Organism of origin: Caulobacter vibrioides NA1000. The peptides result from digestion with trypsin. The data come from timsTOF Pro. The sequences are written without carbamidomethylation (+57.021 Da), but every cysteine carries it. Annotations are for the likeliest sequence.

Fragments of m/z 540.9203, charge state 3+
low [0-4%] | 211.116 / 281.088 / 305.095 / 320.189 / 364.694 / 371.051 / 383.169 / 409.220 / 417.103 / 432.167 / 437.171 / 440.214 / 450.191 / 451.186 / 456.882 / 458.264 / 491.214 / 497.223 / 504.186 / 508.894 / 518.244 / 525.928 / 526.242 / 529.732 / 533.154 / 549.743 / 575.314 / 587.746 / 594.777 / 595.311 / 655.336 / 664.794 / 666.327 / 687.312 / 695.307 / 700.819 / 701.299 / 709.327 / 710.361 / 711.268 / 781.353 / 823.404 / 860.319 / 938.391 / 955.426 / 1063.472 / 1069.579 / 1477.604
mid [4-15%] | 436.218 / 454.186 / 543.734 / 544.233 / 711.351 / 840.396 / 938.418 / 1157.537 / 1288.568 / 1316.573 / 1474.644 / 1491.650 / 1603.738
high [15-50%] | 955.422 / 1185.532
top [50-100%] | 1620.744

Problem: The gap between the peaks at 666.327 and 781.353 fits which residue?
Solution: Gap: 115.026 | Match: aspartate (D) | Residue mass: 115.027

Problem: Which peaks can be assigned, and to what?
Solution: {"y4": 436.22, "y6": 666.33, "y7": 781.35, "b6": 711.35, "b7": 840.40, "b8": 955.42, "b9^2": 543.73, "b10": 1185.53, "b11": 1316.57, "b13": 1474.64, "b2-17": 211.12, "b8-17": 938.39, "a10": 1157.54, "a11": 1288.57, "p": 1620.74, "b9^2+i": 544.23}

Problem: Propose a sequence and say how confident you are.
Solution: ARPDRDEDMVMTGK (99%)

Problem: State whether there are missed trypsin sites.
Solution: 1 left uncut: after R5.

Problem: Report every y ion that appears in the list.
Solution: y4, y6 and y7.